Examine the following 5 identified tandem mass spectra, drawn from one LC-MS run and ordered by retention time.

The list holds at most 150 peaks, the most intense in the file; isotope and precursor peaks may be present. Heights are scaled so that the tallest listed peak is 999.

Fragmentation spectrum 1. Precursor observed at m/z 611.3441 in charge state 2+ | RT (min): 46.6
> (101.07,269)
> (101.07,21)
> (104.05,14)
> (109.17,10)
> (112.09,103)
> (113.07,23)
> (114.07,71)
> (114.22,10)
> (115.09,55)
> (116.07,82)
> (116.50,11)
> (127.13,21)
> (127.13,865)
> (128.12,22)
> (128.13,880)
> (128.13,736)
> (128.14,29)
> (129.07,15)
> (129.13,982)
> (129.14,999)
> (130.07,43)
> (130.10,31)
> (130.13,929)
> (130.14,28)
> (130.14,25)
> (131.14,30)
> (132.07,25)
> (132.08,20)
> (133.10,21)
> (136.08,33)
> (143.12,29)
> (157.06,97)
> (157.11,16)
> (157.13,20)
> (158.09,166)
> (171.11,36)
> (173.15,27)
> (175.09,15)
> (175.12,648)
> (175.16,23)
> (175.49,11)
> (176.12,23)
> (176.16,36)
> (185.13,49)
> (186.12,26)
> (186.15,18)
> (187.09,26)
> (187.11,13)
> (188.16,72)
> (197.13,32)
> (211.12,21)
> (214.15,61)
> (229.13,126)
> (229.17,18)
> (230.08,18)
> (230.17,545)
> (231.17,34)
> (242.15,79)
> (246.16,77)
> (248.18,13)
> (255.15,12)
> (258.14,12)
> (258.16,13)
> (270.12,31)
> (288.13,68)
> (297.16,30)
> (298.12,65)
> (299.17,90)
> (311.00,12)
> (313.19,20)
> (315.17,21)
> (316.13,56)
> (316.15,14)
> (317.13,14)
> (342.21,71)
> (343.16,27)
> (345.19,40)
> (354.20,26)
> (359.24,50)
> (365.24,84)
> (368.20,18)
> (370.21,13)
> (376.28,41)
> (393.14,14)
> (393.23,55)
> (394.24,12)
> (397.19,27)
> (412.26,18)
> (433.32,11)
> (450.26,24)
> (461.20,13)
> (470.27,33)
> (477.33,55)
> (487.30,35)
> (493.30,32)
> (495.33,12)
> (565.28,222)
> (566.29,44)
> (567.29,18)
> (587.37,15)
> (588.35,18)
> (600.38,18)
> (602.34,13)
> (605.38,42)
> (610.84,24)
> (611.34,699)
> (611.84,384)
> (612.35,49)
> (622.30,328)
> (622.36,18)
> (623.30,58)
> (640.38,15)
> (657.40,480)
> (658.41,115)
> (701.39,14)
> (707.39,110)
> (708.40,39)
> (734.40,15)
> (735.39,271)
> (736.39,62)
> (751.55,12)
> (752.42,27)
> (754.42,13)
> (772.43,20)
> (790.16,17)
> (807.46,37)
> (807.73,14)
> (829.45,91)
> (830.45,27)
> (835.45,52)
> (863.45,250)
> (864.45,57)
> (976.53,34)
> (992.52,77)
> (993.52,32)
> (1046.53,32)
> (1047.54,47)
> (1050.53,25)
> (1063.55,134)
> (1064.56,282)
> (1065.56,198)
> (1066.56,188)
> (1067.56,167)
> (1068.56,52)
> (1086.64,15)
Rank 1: [TMT6plex]-YGDGIQLAR
ID confidence: 99%
Also possible: none close
Formula: C51[13C]4H89N14[15N]O16
Share of listed intensity explained: 80%
Cleavages seen: 8 of 8
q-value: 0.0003
Organism: Oryctolagus cuniculus
Ion assignments:
m/z 101.07: Q immonium
m/z 112.09: R-17 immonium
m/z 127.13: tag reporter
m/z 127.13: tag reporter
m/z 128.12: tag reporter
m/z 128.13: tag reporter
m/z 128.13: tag reporter
m/z 128.14: tag reporter
m/z 129.13: tag reporter
m/z 129.14: tag reporter
m/z 130.13: tag reporter
m/z 130.14: tag reporter
m/z 130.14: tag reporter
m/z 131.14: tag reporter
m/z 136.08: Y immonium
m/z 143.12: GI-28 internal
m/z 157.11: y1-18
m/z 157.13: LA-28 internal
m/z 158.09: y1-17
m/z 171.11: GI internal
m/z 175.12: y1
m/z 176.12: y1 iso1
m/z 185.13: LA internal
m/z 214.15: IQ-28 internal
m/z 229.13: y2-17
m/z 230.08: GDG internal
m/z 230.17: cleaved tag
m/z 231.17: cleaved tag iso1
m/z 242.15: IQ internal
m/z 246.16: y2
m/z 299.17: GIQ internal
m/z 313.19: QLA internal
m/z 342.21: y3-17
m/z 343.16: GDGI internal
m/z 359.24: y3
m/z 365.24: a1
m/z 393.23: b1
m/z 394.24: b1 iso1
m/z 412.26: GIQL internal
m/z 450.26: b2
m/z 470.27: y4-17
m/z 487.30: y4
m/z 565.28: b3
m/z 566.29: b3 iso1
m/z 567.29: b3 iso2
m/z 600.38: y5
m/z 602.34: prec-18^2+
m/z 611.34: prec^2+
m/z 611.84: prec^2+ iso1
m/z 612.35: prec^2+ iso2
m/z 622.30: b4
m/z 623.30: b4 iso1
m/z 640.38: y6-17
m/z 657.40: y6
m/z 658.41: y6 iso1
m/z 707.39: a5
m/z 708.40: a5 iso1
m/z 735.39: b5
m/z 736.39: b5 iso1
m/z 754.42: y7-18
m/z 772.43: y7
m/z 829.45: y8
m/z 830.45: y8 iso1
m/z 835.45: a6
m/z 863.45: b6
m/z 864.45: b6 iso1
m/z 976.53: b7

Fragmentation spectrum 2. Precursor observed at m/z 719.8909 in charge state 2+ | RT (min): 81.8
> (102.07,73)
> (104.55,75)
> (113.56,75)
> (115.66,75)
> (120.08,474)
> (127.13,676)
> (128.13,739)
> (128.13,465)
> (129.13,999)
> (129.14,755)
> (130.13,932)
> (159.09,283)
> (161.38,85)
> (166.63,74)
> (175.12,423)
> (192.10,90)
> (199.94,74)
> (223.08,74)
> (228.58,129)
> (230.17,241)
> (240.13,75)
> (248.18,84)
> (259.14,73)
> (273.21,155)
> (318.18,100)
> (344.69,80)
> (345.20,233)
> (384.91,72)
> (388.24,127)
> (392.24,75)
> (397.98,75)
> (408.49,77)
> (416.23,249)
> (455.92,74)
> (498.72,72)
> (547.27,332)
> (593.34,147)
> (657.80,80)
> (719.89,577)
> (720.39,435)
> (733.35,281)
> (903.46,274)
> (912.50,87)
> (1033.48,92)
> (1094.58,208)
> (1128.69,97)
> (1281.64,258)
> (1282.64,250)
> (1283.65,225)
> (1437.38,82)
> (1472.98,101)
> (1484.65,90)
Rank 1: [TMT6plex]-DAMWIGFITR
ID confidence: 99%
Also possible: none close
Formula: C64[13C]4H104N15[15N]O16S
Share of listed intensity explained: 75%
Cleavages seen: 7 of 9
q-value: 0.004
Organism: Oryctolagus cuniculus
Ion assignments:
m/z 120.08: F immonium
m/z 127.13: tag reporter
m/z 128.13: tag reporter
m/z 128.13: tag reporter
m/z 129.13: tag reporter
m/z 129.14: tag reporter
m/z 130.13: tag reporter
m/z 159.09: W immonium
m/z 175.12: y1
m/z 230.17: cleaved tag
m/z 259.14: y2-17
m/z 318.18: IGF internal
m/z 345.20: b1
m/z 388.24: a2
m/z 416.23: b2
m/z 547.27: b3
m/z 593.34: y5
m/z 719.89: prec^2+
m/z 720.39: prec^2+ iso1
m/z 733.35: b4
m/z 903.46: b6
m/z 1094.58: y9

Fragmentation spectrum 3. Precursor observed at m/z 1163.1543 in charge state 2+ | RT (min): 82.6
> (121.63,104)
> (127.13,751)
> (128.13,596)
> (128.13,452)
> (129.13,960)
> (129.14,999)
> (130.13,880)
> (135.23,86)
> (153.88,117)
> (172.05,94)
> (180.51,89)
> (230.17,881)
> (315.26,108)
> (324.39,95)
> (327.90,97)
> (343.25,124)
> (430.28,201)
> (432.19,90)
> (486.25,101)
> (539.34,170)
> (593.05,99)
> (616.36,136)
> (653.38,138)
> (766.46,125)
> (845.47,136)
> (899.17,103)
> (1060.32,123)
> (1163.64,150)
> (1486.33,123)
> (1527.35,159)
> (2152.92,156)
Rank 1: [TMT6plex]-LSWTQVSTEVQALNYK[TMT6plex]
ID confidence: 90%
Also possible: none close
Formula: C100[13C]8H171N23[15N]2O31
Share of listed intensity explained: 79%
Cleavages seen: 7 of 15
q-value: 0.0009
Organism: Oryctolagus cuniculus
Ion assignments:
m/z 127.13: tag reporter
m/z 128.13: tag reporter
m/z 128.13: tag reporter
m/z 129.13: tag reporter
m/z 129.14: tag reporter
m/z 130.13: tag reporter
m/z 230.17: cleaved tag
m/z 315.26: a1
m/z 343.25: b1
m/z 430.28: b2
m/z 539.34: y2
m/z 616.36: b3
m/z 653.38: y3
m/z 766.46: y4
m/z 845.47: b5

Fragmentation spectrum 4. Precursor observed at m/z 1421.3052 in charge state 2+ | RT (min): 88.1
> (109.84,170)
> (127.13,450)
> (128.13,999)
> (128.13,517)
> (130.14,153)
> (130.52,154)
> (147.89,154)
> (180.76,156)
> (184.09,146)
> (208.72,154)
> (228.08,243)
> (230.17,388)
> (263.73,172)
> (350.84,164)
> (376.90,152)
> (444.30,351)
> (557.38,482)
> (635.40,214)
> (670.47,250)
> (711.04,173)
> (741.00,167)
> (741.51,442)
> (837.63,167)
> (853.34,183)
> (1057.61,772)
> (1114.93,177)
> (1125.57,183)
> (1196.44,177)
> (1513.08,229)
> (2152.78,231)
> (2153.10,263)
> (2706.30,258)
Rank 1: [TMT6plex]-LTLLAPLNSVFEEGAPPIDASTK[TMT6plex]
ID confidence: 90%
Also possible: none close
Formula: C124[13C]8H215N27[15N]2O39
Share of listed intensity explained: 56%
Cleavages seen: 6 of 22
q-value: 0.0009
Organism: Oryctolagus cuniculus
Ion assignments:
m/z 127.13: tag reporter
m/z 128.13: tag reporter
m/z 128.13: tag reporter
m/z 130.14: tag reporter
m/z 230.17: cleaved tag
m/z 444.30: b2
m/z 557.38: b3
m/z 635.40: y4
m/z 670.47: b4
m/z 741.51: b5
m/z 1057.61: y8

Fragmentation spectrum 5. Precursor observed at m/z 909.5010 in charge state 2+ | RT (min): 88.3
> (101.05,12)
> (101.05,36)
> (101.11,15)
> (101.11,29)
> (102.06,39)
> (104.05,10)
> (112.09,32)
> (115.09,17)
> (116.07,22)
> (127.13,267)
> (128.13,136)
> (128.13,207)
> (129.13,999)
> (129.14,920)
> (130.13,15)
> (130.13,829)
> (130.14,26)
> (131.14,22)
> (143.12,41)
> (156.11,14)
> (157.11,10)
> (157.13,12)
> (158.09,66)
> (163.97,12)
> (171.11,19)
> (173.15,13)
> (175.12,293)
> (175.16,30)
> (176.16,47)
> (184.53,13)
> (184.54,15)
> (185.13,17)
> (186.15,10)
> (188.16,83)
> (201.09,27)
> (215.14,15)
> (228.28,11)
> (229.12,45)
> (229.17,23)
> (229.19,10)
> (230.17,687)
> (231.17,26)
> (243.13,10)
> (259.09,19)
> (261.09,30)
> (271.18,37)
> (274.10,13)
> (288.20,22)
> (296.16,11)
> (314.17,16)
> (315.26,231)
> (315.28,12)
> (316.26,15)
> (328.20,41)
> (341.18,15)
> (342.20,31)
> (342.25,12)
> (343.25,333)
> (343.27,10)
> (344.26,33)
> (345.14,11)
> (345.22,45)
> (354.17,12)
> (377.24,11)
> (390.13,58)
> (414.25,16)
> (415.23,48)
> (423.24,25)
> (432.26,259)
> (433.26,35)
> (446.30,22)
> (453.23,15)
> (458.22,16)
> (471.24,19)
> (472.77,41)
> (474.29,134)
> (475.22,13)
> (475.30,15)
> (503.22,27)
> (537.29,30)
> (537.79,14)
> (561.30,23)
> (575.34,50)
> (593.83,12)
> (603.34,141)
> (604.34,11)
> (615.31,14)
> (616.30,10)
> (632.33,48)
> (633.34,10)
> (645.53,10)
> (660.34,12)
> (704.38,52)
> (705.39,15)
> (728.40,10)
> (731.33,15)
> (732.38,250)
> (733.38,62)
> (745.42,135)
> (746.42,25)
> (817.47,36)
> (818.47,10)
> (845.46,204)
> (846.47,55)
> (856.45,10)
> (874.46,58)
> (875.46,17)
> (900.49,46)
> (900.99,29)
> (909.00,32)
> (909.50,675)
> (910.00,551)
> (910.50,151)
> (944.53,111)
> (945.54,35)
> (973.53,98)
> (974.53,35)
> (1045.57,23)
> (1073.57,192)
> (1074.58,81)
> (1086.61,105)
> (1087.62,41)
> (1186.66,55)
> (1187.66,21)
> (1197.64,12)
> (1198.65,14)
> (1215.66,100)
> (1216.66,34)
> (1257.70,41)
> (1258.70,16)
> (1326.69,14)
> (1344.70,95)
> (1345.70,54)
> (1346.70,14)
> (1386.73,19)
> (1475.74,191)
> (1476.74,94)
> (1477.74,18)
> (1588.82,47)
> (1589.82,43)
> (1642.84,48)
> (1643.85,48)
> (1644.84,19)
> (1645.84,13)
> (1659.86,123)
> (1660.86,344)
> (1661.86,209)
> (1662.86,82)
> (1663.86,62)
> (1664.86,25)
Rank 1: [TMT6plex]-LMEEIVELAESGIR
ID confidence: 99%
Also possible: none close
Formula: C76[13C]4H137N18[15N]O26S
Share of listed intensity explained: 85%
Cleavages seen: 13 of 13
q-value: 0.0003
Ion assignments:
m/z 102.06: E immonium
m/z 104.05: M immonium
m/z 112.09: R-17 immonium
m/z 127.13: tag reporter
m/z 128.13: tag reporter
m/z 128.13: tag reporter
m/z 129.13: tag reporter
m/z 129.14: tag reporter
m/z 130.13: tag reporter
m/z 130.13: tag reporter
m/z 130.14: tag reporter
m/z 131.14: tag reporter
m/z 143.12: GI-28 internal
m/z 157.11: y1-18
m/z 157.13: LA-28 internal
m/z 158.09: y1-17
m/z 171.11: GI internal
m/z 175.12: y1
m/z 185.13: LA internal
m/z 201.09: AE internal
m/z 215.14: EI-28 internal
m/z 229.12: VE internal
m/z 230.17: cleaved tag
m/z 231.17: cleaved tag iso1
m/z 243.13: EI internal
m/z 259.09: EE internal
m/z 261.09: ME internal
m/z 271.18: y2-17
m/z 274.10: ESG internal
m/z 288.20: y2
m/z 296.16: ELA-18 internal
m/z 314.17: ELA internal
m/z 315.26: a1
m/z 316.26: a1 iso1
m/z 328.20: y3-17
m/z 342.20: EIV internal
m/z 343.25: b1
m/z 344.26: b1 iso1
m/z 345.14: AESG internal
m/z 345.22: y3
m/z 390.13: MEE internal
m/z 414.25: y4-18
m/z 415.23: y4-17
m/z 432.26: y4
m/z 433.26: y4 iso1
m/z 446.30: a2
m/z 471.24: EEIV internal
m/z 474.29: b2
m/z 475.30: b2 iso1
m/z 503.22: MEEI internal
m/z 561.30: y5
m/z 575.34: a3
m/z 603.34: b3
m/z 604.34: b3 iso1
m/z 615.31: y6-17
m/z 632.33: y6
m/z 633.34: y6 iso1
m/z 704.38: a4
m/z 705.39: a4 iso1
m/z 728.40: y7-17
m/z 732.38: b4
m/z 733.38: b4 iso1
m/z 745.42: y7
m/z 746.42: y7 iso1
m/z 817.47: a5
m/z 818.47: a5 iso1
m/z 845.46: b5
m/z 846.47: b5 iso1
m/z 856.45: y8-18
m/z 874.46: y8
m/z 875.46: y8 iso1
m/z 900.49: prec-18^2+
m/z 900.99: prec-18^2+ iso1
m/z 909.50: prec^2+
m/z 910.00: prec^2+ iso1
m/z 910.50: prec^2+ iso2
m/z 944.53: b6
m/z 945.54: b6 iso1
m/z 973.53: y9
m/z 974.53: y9 iso1
m/z 1045.57: a7
m/z 1073.57: b7
m/z 1074.58: b7 iso1
m/z 1086.61: y10
m/z 1087.62: y10 iso1
m/z 1186.66: b8
m/z 1187.66: b8 iso1
m/z 1197.64: y11-18
m/z 1198.65: y11-18 iso1
m/z 1215.66: y11
m/z 1216.66: y11 iso1
m/z 1257.70: b9
m/z 1258.70: b9 iso1
m/z 1326.69: y12-18
m/z 1344.70: y12
m/z 1345.70: y12 iso1
m/z 1346.70: y12 iso2
m/z 1386.73: b10
m/z 1475.74: y13
m/z 1476.74: y13 iso1
m/z 1477.74: y13 iso2

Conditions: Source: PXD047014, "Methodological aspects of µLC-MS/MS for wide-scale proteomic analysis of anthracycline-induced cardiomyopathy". Sampled organism(s): Oryctolagus cuniculus. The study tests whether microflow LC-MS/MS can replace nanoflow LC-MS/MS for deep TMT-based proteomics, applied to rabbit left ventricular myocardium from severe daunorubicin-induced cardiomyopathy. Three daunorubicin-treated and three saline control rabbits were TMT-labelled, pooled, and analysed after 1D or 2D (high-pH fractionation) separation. Sample conditions: strain: New Zealand White; material: left ventricular myocardium; tmt channels: daunorubicin-treated and saline control, 3 animals each. The protease used was trypsin. Acquired on Q Exactive with HCD.